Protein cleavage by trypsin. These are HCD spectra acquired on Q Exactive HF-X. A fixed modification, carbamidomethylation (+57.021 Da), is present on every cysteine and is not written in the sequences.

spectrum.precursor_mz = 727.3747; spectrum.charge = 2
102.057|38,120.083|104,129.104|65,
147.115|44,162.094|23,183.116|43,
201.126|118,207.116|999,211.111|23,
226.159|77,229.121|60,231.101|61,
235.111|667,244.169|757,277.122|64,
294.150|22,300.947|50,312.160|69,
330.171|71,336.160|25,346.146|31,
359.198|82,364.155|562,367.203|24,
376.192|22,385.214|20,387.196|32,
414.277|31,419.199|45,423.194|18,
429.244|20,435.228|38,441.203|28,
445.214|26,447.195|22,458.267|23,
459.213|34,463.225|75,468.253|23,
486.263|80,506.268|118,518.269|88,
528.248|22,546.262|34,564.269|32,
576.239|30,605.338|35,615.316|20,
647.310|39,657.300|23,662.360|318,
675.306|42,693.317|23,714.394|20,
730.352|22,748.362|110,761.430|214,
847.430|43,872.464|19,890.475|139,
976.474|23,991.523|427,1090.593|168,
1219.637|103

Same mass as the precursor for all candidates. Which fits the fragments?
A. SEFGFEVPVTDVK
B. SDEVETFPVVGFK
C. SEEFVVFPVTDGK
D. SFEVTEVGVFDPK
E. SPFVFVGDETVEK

(D)

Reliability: 99%
Fragment ions: 102.06 (immonium E), 120.08 (immonium F), 129.10 (y1-18), 147.12 (y1), 183.12 (int. VT-18), 201.13 (int. VT), 207.12 (a2), 211.11 (int. EV-18), 226.16 (y2-18), 229.12 (int. EV), 231.10 (int. TE), 235.11 (b2), 244.17 (y2), 277.12 (int. FE), 312.16 (int. EVT-18), 330.17 (int. EVT), 336.16 (a3), 346.15 (b3-18), 359.20 (y3), 364.16 (b3), 376.19 (int. FEV), 385.21 (int. EVGV), 387.20 (int. TEVG), 419.20 (int. GVFD), 435.23 (a4), 445.21 (b4-18), 459.21 (int. EVTE), 463.23 (b4), 506.27 (y4), 546.26 (b5-18), 564.27 (b5), 605.34 (y5), 662.36 (y6), 675.31 (b6-18), 693.32 (b6), 761.43 (y7), 872.46 (y8-18), 890.48 (y8), 991.52 (y9), 1090.59 (y10), 1219.64 (y11)